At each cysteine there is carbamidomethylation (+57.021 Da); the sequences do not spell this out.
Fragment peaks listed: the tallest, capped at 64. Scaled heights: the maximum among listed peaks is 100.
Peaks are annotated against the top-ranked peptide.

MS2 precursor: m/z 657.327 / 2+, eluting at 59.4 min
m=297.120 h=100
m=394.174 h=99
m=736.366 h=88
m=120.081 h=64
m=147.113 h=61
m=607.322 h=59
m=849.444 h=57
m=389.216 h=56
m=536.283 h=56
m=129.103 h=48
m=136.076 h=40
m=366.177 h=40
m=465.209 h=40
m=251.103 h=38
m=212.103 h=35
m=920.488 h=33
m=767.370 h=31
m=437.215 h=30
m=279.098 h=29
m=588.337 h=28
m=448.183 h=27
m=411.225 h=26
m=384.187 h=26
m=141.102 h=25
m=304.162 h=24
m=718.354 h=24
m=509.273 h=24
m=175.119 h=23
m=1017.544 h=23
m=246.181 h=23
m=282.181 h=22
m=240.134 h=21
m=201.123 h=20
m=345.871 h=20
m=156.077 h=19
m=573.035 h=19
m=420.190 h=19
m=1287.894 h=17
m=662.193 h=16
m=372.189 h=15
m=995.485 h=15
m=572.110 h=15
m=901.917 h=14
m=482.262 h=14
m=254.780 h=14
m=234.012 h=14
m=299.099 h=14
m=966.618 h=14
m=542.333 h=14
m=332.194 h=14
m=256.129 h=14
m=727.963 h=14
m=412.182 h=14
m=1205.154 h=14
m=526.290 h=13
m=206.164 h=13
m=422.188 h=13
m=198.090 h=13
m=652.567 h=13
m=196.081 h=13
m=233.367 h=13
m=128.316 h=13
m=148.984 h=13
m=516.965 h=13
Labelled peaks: y(1) +K at 147.113, y(3) +NA at 332.194, y(4) +G at 389.216, y(5) +F at 536.283, y(6) +A at 607.322, y(6)^2+ at 304.162, y(7) +E at 736.366, y(8) +L at 849.444, y(9) +A at 920.488, y(10) +P at 1017.544, y(10)^2+ at 509.273, b(3) +(pyro)-QAN at 297.120, b(4) +P at 394.174, b(5) +A at 465.209, y(1)-H2O at 129.103, y(2)-NH3 at 201.123, y(4)-NH3 at 372.189, y(7)-H2O at 718.354, b(5)-NH3 at 448.183, a(4) at 366.177, a(5) at 437.215, NP internal at 212.103, PAL internal at 282.181, PALE internal at 411.225, PALEA internal at 482.262, Imm-F at 120.081
Top candidate: (pyro)-QANPALEAFGNAK (0.99)
Intensity explained: 61% | Stretches of unproven order: Q1-N3, N11-A12

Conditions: Biological source: Homo sapiens. The sample: clinical group: histologically normal; time: adult; material: heart; extract: basic reversed-phase peptide fractionation; method: basic reversed-phase fractionation, LTQ Orbitrap Elite; fraction: 04. Ion dissociation was performed by HCD.